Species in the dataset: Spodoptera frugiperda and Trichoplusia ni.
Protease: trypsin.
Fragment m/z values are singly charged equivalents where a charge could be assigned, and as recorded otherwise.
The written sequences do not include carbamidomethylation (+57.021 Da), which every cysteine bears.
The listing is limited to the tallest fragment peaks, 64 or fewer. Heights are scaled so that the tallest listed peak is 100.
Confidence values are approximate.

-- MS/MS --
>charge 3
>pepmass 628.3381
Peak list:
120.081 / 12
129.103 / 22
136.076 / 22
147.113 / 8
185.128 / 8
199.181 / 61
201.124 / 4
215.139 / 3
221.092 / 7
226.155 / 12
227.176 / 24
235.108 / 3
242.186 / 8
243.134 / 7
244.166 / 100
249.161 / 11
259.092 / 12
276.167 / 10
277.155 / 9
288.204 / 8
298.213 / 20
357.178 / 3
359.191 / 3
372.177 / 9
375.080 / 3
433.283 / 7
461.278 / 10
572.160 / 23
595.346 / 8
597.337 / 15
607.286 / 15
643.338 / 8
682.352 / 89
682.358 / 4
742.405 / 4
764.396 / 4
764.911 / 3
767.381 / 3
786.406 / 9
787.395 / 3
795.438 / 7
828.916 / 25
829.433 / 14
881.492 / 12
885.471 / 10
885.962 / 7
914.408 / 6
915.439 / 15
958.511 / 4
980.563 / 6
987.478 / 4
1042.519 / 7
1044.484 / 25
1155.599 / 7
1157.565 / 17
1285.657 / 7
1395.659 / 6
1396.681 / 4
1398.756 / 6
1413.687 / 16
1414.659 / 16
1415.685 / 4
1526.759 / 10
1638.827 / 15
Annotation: 147.113 y1 +K, 244.166 y2 +P, 359.191 y3 +D, 786.406 y7, 915.439 y8 +E, 1044.484 y9 +E, 1157.565 y10 +L, 1285.657 y11 +K, 643.338 y11++, 1398.756 y12 +L, 764.396 y13++ +E, 828.916 y14++ +E, 885.471 y15++ +L, 227.176 b2 +LL, 129.103 y1-H2O, 226.155 y2-H2O, 1638.827 y14-H2O, 199.181 a2, 357.178 int(QID), 372.177 int(LEE)
Sequence: LLEELKLEEGEQIDPK, 0.99
Calculated mass: 1881.9935 Da
Precursor error: -0.6 ppm
Bonds covered: 12 of 15
Order not shown by the fragments: G10-I13